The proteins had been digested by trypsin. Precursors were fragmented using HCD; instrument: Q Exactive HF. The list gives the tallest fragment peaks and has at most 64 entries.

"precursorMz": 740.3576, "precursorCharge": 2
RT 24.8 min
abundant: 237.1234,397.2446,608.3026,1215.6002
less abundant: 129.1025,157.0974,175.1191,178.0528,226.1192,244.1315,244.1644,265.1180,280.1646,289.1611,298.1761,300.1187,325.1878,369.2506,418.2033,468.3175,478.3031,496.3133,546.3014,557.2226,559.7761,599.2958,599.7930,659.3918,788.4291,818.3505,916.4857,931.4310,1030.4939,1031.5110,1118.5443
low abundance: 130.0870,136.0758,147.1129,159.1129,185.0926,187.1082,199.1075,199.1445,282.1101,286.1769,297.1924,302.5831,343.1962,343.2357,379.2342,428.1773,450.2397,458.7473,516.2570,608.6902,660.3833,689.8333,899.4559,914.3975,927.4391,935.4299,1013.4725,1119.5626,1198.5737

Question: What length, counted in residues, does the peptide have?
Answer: Length: 12 residues.

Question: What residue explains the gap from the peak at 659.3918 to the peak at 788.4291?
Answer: A residue mass of 129.0426, that of glutamate (E), matches the observed gap of 129.0373.

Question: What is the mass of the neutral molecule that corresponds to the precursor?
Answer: First m/z − 1.00728, then × 2: 1478.701 Da.

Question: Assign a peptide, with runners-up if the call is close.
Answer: TYPSDQEIKENR (0.99)

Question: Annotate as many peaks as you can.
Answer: 136.0758 [immonium Y]; 157.0974 [internal PS-CO]; 175.1191 [y(1)]; 185.0926 [internal PS]; 237.1234 [a(2)]; 265.1180 [b(2)]; 282.1101 [internal PSD-H2O]; 289.1611 [y(2)]; 300.1187 [internal PSD]; 418.2033 [y(3)]; 428.1773 [internal PSDQ]; 450.2397 [y(7)-NH3++]; 458.7473 [y(7)++]; 516.2570 [y(8)++]; 546.3014 [y(4)]; 557.2226 [internal PSDQE]; 559.7761 [y(9)++]; 599.2958 [y(10)-H2O++]; 599.7930 [y(10)-NH3++]; 608.3026 [y(10)++]; 659.3918 [y(5)]; 689.8333 [y(11)++]; 788.4291 [y(6)]; 899.4559 [y(7)-NH3]; 916.4857 [y(7)]; 1031.5110 [y(8)]; 1118.5443 [y(9)]; 1198.5737 [y(10)-NH3]; 1215.6002 [y(10)]

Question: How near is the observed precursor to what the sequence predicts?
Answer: Calculated m/z 740.3573 implies an error of +0.3 ppm.

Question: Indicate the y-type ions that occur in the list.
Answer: y1, y2, y3, y4, y5, y6, y7, y8, y9, y10 and y11.